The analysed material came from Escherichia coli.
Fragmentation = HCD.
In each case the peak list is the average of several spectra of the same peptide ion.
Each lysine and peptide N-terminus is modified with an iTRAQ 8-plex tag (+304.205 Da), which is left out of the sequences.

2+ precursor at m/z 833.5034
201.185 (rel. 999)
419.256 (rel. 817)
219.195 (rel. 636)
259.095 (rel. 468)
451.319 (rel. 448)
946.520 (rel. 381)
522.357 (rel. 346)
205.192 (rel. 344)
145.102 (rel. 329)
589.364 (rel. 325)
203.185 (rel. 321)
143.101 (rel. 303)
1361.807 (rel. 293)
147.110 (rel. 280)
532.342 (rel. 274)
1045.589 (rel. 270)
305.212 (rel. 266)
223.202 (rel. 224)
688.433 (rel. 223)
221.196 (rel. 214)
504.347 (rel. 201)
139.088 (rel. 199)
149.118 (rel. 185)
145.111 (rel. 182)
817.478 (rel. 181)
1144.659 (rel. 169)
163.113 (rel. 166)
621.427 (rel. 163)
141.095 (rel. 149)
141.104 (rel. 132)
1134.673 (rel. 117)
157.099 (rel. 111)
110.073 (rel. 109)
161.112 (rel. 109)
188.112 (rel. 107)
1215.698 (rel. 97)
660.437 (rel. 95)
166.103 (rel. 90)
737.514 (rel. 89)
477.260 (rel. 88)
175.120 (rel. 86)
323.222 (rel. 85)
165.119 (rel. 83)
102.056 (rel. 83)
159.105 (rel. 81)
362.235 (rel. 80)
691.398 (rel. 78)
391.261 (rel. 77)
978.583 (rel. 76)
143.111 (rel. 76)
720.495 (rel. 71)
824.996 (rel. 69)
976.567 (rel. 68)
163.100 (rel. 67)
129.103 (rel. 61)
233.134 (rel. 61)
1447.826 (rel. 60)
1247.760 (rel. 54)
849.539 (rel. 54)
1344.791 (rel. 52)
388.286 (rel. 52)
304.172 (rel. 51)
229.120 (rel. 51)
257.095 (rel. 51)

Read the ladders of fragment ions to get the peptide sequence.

The 2+ precursor at m/z 833.5034 corresponds to a neutral mass of 1664.992 Da.

y ladder, starting at 19.018 for water plus a proton, read from the C-terminus:
y1 451.319: +432.301 = K(+304.21)
y2 522.357: +71.038 = A
y3 621.427: +99.070 = V
y4 720.495: +99.068 = V
y5 849.539: +129.044 = E
y6 978.583: +129.044 = E
y? 1134.673: +156.090 = a gap (could be R, or G + V, in either order)
y? 1247.760: +113.087 = L/I
Last y -> MH+ (whole peptide): 418.24 = N with the terminal +304.21

The b series is read from the N-terminus and starts from a proton (1.007):
b1 419.256: +418.249 = N with the terminal +304.21
b2 532.342: +113.086 = L/I
b3 589.364: +57.022 = G
b4 688.433: +99.069 = V
b5 817.478: +129.045 = E
b6 946.520: +129.042 = E
b7 1045.589: +99.069 = V
b8 1144.659: +99.070 = V
b9 1215.698: +71.039 = A
From the last b ion to the whole peptide (MH+, less water): 432.29 = K(+304.21)

Match = NLGVEEVVAK, mass (calc.) = 1664.992 Da. The steps do not tell L from I, so the letters chosen there are not shown by the ladders.

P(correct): 99%
Marked peaks: 451.319 [y1], 522.357 [y2], 621.427 [y3], 720.495 [y4], 849.539 [y5], 978.583 [y6], 1134.673 [y8], 1247.760 [y9], 419.256 [b1], 532.342 [b2], 589.364 [b3], 688.433 [b4], 817.478 [b5], 946.520 [b6], 1045.589 [b7], 1144.659 [b8], 1215.698 [b9], 391.261 [a1], 504.347 [a2], 660.437 [a4], 824.996 [parent-NH3(2+)], 102.056 [imm(E)], 305.212 [intact tag]